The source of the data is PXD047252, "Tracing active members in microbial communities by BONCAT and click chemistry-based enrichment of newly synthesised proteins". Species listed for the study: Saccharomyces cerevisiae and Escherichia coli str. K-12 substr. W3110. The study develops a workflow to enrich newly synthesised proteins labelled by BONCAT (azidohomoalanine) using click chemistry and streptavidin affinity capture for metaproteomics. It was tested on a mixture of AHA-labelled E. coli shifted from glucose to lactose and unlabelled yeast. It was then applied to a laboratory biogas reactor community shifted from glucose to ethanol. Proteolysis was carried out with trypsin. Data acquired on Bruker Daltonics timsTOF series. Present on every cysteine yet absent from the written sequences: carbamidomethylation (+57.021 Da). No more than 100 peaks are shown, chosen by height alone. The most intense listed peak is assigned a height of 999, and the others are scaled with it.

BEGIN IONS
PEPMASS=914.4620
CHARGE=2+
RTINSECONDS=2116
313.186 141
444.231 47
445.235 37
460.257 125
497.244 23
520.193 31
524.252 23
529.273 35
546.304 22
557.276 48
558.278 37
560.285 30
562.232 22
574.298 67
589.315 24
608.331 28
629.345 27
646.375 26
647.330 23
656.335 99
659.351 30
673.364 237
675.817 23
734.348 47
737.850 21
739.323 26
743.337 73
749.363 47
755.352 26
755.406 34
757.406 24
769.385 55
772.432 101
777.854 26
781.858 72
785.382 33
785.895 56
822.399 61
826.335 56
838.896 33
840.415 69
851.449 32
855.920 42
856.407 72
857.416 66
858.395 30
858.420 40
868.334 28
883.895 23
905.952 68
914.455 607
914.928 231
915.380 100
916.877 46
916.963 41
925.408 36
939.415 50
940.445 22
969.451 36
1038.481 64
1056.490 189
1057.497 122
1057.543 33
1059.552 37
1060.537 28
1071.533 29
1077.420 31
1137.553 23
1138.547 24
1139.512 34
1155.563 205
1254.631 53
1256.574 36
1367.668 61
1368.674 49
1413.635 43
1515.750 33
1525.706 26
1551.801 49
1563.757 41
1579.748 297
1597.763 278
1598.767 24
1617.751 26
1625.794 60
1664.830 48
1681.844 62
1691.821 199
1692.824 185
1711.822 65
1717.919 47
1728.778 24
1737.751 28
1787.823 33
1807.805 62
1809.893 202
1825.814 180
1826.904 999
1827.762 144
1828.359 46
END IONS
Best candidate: IAQFNVVSEAHNEGTIV [very strong, 99%]
Modified residues: none | Elemental formula: C80H126N22O27 | Calculated monoisotopic mass: 1826.9163 Da | Precursor mass error: -3.7 ppm | Intensity explained: 34% | Protein: ATP synthase subunit alpha (atpA, P0ABB2) | Protein positions: 16-32 | Organism: Escherichia coli | Specificity: one end was not made by the enzyme | Order taken from the database: I1-A2, H11-T15
Fragment annotation:
m/z 313.186: b(3)
m/z 460.257: b(4)
m/z 546.304: a(5)
m/z 557.276: b(5)-NH3
m/z 558.278: b(5)-NH3 iso1
m/z 574.298: b(5)
m/z 656.335: b(6)-NH3
m/z 673.364: b(6)
m/z 749.363: y(14)-H2O^2+
m/z 755.406: b(7)-NH3
m/z 769.385: y(7)
m/z 772.432: b(7)
m/z 822.399: y(15)^2+
m/z 840.415: y(8)
m/z 855.920: b(16)^2+
m/z 905.952: parent-NH3^2+
m/z 969.451: y(9)
m/z 1038.481: y(10)-H2O
m/z 1056.490: y(10)
m/z 1057.497: y(10) iso1
m/z 1059.552: b(10)
m/z 1137.553: y(11)-H2O
m/z 1138.547: y(11)-NH3
m/z 1155.563: y(11)
m/z 1254.631: y(12)
m/z 1515.750: y(14)
m/z 1579.748: b(15)-H2O
m/z 1597.763: b(15)
m/z 1598.767: b(15) iso1
m/z 1625.794: y(15)-H2O